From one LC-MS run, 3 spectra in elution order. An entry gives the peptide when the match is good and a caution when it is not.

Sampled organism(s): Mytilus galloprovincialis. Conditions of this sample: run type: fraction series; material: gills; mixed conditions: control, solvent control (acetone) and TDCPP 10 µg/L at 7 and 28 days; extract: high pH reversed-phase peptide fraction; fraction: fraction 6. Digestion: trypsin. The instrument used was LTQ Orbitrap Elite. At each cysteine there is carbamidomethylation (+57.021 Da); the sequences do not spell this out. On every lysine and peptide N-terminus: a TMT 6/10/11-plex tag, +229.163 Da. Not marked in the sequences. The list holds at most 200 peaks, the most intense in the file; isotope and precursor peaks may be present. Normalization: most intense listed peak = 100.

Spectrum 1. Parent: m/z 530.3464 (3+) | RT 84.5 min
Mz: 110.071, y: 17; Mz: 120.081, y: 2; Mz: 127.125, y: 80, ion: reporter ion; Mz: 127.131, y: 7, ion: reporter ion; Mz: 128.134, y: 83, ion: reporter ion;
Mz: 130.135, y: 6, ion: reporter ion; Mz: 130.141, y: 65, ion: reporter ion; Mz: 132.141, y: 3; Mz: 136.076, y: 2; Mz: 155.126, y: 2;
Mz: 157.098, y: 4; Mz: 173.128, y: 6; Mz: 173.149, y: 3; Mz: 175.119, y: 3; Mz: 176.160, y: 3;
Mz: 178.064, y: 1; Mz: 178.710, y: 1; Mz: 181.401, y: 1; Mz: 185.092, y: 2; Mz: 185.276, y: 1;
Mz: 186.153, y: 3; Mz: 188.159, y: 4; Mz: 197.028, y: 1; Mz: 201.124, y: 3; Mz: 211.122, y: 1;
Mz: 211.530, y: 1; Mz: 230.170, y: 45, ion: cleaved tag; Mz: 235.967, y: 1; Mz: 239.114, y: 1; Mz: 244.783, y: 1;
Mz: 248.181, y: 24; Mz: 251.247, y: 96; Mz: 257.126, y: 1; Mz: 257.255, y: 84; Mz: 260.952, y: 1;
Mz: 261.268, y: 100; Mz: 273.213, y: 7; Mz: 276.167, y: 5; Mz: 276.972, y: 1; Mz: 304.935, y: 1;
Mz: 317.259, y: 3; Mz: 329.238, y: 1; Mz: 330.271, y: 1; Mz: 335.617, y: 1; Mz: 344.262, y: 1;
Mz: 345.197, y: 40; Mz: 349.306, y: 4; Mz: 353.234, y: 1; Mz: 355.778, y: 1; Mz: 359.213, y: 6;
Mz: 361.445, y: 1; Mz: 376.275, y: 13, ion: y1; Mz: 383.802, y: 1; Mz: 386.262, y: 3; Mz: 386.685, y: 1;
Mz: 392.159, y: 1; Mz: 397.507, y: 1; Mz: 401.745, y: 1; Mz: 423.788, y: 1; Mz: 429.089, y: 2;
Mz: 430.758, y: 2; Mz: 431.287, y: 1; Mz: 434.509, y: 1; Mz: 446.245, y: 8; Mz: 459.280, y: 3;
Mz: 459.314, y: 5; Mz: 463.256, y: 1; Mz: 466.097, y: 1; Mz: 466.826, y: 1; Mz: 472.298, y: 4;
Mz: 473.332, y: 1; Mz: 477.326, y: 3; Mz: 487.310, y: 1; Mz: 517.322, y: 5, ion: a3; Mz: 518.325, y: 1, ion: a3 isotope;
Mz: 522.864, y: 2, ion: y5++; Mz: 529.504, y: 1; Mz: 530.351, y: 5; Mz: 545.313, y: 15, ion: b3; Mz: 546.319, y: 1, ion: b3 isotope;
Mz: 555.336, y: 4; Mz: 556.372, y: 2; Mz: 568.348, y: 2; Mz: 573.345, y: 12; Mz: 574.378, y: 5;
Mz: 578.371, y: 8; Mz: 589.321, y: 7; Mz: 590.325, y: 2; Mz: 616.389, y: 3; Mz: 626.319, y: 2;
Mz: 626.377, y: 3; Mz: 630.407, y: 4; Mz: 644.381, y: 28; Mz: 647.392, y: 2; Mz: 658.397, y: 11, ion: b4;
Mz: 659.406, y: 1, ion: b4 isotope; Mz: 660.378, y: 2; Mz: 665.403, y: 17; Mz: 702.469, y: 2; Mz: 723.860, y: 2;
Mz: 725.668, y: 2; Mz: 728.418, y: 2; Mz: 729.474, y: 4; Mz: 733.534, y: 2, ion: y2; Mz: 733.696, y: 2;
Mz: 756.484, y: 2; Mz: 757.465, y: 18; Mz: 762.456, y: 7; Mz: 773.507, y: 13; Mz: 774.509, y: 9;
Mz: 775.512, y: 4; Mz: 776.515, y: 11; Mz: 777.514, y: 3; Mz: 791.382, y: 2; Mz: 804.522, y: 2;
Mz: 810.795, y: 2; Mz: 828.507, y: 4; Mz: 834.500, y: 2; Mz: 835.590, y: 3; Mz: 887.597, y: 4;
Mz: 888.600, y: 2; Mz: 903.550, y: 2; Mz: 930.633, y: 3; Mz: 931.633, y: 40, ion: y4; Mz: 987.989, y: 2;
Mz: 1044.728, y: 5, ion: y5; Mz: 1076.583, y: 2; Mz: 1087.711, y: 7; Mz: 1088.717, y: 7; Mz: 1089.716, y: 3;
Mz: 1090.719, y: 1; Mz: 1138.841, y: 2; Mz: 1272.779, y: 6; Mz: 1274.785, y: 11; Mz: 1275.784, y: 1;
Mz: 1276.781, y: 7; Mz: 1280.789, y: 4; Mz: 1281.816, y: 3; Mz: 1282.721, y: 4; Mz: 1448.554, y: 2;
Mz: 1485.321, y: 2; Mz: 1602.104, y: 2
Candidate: SLDITPKK
Posterior probability: 25%
Runners-up: none of these [75%]

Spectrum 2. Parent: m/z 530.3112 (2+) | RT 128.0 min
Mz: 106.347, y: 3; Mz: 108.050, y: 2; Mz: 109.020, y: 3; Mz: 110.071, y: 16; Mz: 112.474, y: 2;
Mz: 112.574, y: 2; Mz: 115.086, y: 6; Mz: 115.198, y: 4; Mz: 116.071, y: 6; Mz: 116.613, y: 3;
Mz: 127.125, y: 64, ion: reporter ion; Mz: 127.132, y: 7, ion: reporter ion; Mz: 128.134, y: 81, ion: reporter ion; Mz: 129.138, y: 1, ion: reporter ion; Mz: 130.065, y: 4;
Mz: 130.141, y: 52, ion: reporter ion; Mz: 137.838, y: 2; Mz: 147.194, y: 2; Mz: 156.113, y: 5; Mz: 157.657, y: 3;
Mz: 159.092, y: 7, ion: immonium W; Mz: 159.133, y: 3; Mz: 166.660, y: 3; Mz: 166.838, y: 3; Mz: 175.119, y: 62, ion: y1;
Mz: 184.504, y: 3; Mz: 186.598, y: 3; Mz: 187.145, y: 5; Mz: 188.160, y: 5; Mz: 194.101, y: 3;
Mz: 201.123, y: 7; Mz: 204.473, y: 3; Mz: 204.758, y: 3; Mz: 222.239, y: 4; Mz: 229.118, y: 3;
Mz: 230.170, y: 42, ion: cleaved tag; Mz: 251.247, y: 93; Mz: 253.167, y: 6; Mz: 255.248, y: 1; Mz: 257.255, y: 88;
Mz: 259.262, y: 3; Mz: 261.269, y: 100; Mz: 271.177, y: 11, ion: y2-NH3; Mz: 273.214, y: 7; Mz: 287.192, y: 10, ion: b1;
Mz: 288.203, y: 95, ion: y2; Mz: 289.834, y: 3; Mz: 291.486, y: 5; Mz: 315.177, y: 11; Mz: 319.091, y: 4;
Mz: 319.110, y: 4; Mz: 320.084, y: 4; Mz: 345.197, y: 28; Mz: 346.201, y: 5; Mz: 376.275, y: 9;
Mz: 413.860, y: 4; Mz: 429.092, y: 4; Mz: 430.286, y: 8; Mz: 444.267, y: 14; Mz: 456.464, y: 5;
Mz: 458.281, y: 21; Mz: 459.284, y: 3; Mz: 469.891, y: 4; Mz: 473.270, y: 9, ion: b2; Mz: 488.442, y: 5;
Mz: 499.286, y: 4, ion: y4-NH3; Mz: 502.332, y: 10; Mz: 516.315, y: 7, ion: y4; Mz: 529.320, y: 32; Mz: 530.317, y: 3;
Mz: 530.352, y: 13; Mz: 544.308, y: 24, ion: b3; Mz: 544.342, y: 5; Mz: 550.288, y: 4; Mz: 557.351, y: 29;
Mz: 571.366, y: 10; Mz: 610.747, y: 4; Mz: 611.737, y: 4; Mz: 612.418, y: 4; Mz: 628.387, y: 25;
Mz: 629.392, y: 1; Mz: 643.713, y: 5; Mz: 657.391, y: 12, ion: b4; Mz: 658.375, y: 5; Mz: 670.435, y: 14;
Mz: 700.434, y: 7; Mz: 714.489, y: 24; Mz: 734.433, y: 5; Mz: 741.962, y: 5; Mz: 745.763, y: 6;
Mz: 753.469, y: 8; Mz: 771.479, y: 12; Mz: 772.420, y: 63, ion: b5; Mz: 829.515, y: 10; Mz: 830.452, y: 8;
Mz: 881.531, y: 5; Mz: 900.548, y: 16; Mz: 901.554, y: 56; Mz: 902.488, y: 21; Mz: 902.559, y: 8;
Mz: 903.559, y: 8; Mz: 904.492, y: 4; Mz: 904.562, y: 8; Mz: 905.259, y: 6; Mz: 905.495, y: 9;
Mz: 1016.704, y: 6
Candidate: GWALDIR
Posterior probability: 65%
Runners-up: none of these [35%]

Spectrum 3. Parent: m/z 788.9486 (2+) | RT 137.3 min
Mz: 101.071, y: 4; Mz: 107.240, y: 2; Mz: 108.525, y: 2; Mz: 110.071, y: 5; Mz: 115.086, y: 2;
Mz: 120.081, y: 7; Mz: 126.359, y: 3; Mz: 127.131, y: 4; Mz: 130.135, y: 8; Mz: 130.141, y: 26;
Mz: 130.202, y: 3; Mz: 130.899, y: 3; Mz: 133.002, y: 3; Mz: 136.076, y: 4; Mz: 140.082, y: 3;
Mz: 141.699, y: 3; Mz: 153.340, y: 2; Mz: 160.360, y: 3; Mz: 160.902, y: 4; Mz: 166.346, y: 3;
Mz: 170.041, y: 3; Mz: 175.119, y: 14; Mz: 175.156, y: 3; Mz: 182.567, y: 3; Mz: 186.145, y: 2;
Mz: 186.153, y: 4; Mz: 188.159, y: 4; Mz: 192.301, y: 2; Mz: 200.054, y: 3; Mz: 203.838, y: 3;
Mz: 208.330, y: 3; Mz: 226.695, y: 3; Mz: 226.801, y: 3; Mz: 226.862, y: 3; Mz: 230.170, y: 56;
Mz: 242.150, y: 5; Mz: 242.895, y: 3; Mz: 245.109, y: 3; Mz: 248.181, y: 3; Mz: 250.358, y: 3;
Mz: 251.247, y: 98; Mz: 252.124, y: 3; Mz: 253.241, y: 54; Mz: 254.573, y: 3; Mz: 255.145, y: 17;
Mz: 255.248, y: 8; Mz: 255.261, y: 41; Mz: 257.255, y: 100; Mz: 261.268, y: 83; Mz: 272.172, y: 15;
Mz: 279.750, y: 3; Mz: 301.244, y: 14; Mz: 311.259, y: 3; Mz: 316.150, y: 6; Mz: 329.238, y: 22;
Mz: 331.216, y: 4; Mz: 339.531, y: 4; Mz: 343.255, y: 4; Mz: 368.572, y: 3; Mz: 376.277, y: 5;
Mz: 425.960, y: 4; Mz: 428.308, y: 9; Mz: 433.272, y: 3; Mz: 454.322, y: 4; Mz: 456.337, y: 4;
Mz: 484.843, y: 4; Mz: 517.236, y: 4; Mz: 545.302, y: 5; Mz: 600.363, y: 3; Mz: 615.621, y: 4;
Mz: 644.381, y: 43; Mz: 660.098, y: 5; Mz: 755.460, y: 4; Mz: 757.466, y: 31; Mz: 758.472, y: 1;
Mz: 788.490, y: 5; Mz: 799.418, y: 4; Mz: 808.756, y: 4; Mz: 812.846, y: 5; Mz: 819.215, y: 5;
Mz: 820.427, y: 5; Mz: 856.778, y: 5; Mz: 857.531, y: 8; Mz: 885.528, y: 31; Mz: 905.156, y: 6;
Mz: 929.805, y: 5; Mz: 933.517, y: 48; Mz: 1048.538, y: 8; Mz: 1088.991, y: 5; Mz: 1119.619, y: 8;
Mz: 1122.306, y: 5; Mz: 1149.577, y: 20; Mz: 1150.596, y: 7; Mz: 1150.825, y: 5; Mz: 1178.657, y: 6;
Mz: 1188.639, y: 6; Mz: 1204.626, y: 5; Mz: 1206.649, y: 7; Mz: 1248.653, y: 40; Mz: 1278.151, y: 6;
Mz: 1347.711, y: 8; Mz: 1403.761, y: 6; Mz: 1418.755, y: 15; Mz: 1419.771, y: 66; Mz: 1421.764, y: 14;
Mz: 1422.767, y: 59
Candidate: unidentified